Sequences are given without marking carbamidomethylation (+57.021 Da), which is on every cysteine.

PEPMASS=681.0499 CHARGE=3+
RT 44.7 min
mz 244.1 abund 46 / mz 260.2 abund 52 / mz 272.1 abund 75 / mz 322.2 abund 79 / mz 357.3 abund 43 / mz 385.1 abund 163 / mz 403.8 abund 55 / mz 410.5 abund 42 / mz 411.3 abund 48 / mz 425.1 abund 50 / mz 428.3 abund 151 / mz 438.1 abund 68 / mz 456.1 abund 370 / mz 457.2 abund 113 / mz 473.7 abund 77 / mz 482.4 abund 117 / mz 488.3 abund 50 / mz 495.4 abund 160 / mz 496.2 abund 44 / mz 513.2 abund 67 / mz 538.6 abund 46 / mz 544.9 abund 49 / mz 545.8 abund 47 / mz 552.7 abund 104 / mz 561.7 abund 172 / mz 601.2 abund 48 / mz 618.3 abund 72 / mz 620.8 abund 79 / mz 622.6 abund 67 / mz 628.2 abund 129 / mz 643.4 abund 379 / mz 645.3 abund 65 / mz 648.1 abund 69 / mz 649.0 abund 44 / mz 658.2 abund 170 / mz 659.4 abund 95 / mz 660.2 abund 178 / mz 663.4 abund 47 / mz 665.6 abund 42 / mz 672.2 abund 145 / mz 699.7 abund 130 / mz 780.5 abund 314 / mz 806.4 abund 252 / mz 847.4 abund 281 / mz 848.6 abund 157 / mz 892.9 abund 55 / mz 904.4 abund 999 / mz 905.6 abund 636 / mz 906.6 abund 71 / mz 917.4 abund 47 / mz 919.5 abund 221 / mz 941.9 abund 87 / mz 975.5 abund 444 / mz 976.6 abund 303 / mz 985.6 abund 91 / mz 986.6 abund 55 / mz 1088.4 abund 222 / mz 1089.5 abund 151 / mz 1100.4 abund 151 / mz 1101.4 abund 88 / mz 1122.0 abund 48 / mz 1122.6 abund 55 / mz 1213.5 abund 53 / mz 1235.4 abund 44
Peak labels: [(643.4, "y6"), (322.2, "y6²⁺"), (806.4, "y7 +Y"), (403.8, "y7²⁺"), (919.5, "y8 +I"), (780.5, "y14²⁺"), (941.9, "y17²⁺ +PLI"), (482.4, "b5"), (1122.6, "b11"), (561.7, "b11²⁺"), (618.3, "b12²⁺ +I"), (272.1, "y2-NH3")]
Top hit: SAPLIPITETVIYPGISNR (0.90)
Error: +1.1 ppm | Order not shown by the fragments: S1-A2, P3-I5, P6-V11, P14-R19

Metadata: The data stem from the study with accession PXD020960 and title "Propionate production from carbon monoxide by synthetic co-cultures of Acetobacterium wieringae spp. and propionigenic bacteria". Species listed for the study: Acetobacterium wieringae and Anaerotignum neopropionicum DSM 3847. The study asks how a synthetic co-culture of the carboxydotrophic acetogen Acetobacterium wieringae strain JM and the propionigenic Anaerotignum neopropionicum converts carbon monoxide into propionate. Co-cultures grown on CO with acetate were sampled for proteomics at the acetogenic phase (day 4) and at later propionigenic phases (days 11 and 15); gel lanes were cut into slices and measured separately. Experimental condition: strain: Acetobacterium wieringae strain JM + Anaerotignum neopropionicum DSM 3847; material: cell pellet; treatment: carbon monoxide with 20 mM acetate; medium: basal medium with 1 mM formate, 0.1 g/L yeast extract, 20 mM acetate, CO/N2/CO2 (50:30:20) headspace; time: day 15; extract: SDS lysate, in-gel trypsin digest; fraction: gel slice 2. The proteins underwent trypsin digestion. Acquisition details: instrument LTQ Orbitrap, fragmentation CID. Expect fragment mass errors of up to 0.5 m/z.